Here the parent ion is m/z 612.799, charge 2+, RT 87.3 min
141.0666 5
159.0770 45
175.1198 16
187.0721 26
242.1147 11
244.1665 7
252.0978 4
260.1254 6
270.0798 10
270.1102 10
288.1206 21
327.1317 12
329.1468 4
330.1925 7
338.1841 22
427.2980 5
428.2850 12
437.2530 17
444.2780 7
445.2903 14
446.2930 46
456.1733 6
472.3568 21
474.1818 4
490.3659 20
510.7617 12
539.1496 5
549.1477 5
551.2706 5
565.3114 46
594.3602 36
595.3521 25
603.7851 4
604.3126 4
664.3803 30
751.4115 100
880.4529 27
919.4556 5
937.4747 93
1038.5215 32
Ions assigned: y1 175.1198; y2 338.1841; y3 437.2530; y4 565.3114; y5 664.3803; y6 751.4115; y7 880.4529; y8 937.4747; y9 1038.5215; b2 187.0721; b3 288.1206; b5 474.1818; y9-H2O^2 510.7617; b3-H2O 270.1102; b4-H2O 327.1317; b5-H2O 456.1733; a2 159.0770; a3 260.1254
Candidate peptides:
- DATGESVQVYR	0.99
Modifications: none
Molecular formula: C51H81N15O20
Intensity explained: 67%
Protein match: Probable transcriptional regulatory protein (Rv2989, O53238)
Position in protein: 92-102
Neutral mass: 1223.583 Da
Order taken from the database: D1-A2

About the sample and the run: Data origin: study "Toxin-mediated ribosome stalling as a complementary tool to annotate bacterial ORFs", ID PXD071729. The sample was obtained from Mycobacterium tuberculosis H37Rv. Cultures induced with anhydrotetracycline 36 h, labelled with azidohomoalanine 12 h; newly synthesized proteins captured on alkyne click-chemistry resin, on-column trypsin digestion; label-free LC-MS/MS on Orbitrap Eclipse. Protease used: trypsin. The measurements were made on Orbitrap Eclipse.